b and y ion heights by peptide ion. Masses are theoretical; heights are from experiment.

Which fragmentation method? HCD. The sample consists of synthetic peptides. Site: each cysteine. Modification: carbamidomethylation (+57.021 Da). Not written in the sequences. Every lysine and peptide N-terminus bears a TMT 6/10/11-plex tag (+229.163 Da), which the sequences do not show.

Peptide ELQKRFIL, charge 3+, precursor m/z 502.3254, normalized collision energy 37
132.102 : 36.2 y1
245.186 : 23.4 y2
359.213 : 95.8 b1
392.254 : 10.6 y3
453.310 : 8.5 y5++
472.297 : 68.1 b2
479.310 : 100.0 b4++
517.340 : 29.8 y6++
548.355 : 27.7 y4
557.361 : 6.4 b5++
573.882 : 78.7 y7++
600.355 : 21.3 b3

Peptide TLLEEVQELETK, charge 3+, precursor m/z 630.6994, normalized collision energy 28
376.276 : 62.1 y1
444.302 : 9.1 b2
477.323 : 87.9 y2
557.386 : 19.7 b3
606.366 : 100.0 y3
686.429 : 25.8 b4
719.450 : 40.9 y4
815.471 : 95.5 b5
848.493 : 25.8 y5
914.540 : 62.1 b6
976.551 : 12.1 y6
1042.598 : 22.7 b7
1171.641 : 24.2 b8

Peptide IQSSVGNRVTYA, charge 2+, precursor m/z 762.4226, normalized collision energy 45
253.118 : 22.0 y2
343.254 : 100.0 b1
453.234 : 4.0 y4
471.313 : 58.0 b2
536.309 : 10.0 b8++
558.345 : 43.0 b3
609.336 : 10.0 y5
645.377 : 89.0 b4
723.378 : 4.0 y6
744.445 : 28.0 b5
780.400 : 7.0 y7
801.467 : 24.0 b6
879.468 : 6.0 y8
915.510 : 20.0 b7
966.500 : 5.0 y9
1053.532 : 7.0 y10
1181.591 : 8.0 y11

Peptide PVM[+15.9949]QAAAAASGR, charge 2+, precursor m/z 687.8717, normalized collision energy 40
175.119 : 100.0 y1
232.140 : 21.7 y2
319.172 : 8.7 y3
327.223 : 8.7 b1
426.291 : 69.6 b2
461.247 : 21.7 y5
532.284 : 21.7 y6
573.327 : 8.7 b3
603.321 : 39.1 y7
674.358 : 39.1 y8
701.385 : 13.0 b4
802.417 : 43.5 y9
843.460 : 17.4 b6
914.497 : 8.7 b7
985.534 : 13.0 b8
1200.624 : 8.7 b11

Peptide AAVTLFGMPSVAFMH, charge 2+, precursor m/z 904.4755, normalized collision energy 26
156.077 : 100.0 y1
287.117 : 56.0 y2
301.207 : 9.0 b1
372.244 : 14.0 b2
434.186 : 33.0 y3
471.313 : 24.0 b3
505.223 : 30.0 y4
572.361 : 16.0 b4
604.291 : 5.0 y5
685.445 : 26.0 b5
691.323 : 3.0 y6
788.376 : 41.0 y7
832.513 : 28.0 b6
889.534 : 39.0 b7
919.416 : 3.0 y8
976.438 : 10.0 y9
1020.575 : 97.0 b8
1123.506 : 7.0 y10
1204.660 : 7.0 b10
1236.590 : 4.0 y11
1303.728 : 12.0 b11
1337.638 : 6.0 y12
1374.765 : 15.0 b12
1507.744 : 2.0 y14
1521.834 : 14.0 b13
1652.874 : 12.0 b14

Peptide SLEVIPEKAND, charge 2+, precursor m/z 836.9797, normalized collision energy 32
317.202 : 20.3 b1
430.286 : 16.9 b2
559.329 : 50.8 b3
658.397 : 64.4 b4
676.383 : 16.9 y4
677.921 : 20.3 b8++
713.440 : 16.9 b9++
770.461 : 32.2 b10++
771.481 : 76.3 b5
805.425 : 8.5 y5
902.478 : 100.0 y6
997.577 : 6.8 b7
1015.562 : 22.0 y7
1114.631 : 11.9 y8
1243.673 : 6.8 y9
1356.757 : 5.1 y10